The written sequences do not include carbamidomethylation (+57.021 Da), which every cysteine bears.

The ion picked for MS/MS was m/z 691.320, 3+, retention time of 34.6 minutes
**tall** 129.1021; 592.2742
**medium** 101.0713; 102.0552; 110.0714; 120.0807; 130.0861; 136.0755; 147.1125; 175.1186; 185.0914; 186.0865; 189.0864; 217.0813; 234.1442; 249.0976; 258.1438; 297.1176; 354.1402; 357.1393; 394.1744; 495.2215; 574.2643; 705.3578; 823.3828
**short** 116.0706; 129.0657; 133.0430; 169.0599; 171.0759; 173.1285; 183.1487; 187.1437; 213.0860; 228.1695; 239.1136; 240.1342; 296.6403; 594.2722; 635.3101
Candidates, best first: {"SEVKTYDPSGDSTLPTCSK": "good, 90%"}
Molecular formula: C86H138N22O35S; Calculated monoisotopic mass: 2070.9416 Da; Share of listed intensity explained: 65%; Precursor neutral mass: 2070.938 Da; Residues whose order the peaks leave open: S1-E2, V3-D7, P8-T13
Peak labels:
102.0552	imm. E
129.1021	y1-H2O
130.0861	y1-NH3
133.0430	imm. C(cam)
136.0755	imm. Y
147.1125	y1
185.0914	int. PS
189.0864	a2
213.0860	int. DP
217.0813	b2
228.1695	int. VK
234.1442	y2
296.6403	y5²⁺
357.1393	int. DPSG
394.1744	y3
495.2215	y4
574.2643	y5-H2O
592.2742	y5
705.3578	y6
823.3828	b7

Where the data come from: Sample: Homo sapiens. Sample conditions: material: peripheral blood mononuclear cells; treatment: inflammatory stimulation plus dexamethasone; extract: nuclear proteins; method: Q Exactive LC-MS/MS. For digestion, trypsin was used. For these spectra the fragmentation method was HCD.